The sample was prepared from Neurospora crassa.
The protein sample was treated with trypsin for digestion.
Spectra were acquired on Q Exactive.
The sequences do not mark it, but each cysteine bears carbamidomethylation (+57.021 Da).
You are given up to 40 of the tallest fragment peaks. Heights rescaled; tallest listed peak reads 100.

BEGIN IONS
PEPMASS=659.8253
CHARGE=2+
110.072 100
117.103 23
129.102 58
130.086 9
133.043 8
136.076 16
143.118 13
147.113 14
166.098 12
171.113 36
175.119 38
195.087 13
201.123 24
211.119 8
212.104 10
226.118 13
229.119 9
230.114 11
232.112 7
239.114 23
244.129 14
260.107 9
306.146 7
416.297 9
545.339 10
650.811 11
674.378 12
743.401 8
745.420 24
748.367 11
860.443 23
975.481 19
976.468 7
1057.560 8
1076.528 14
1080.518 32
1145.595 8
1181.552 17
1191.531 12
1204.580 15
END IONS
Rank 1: HTGFQANYRPQ (prob. 55%)
Assigned peaks: Imm-H (110.072) | y9 (1080.518) | b2 (239.114) | y10 (1181.552) | Imm-Y (136.076) | y2 (244.129) | y2-H2O (226.118) | parent-H2O++ (650.811) | y6 (748.367) | a2 (211.119) | internal TGF (306.146)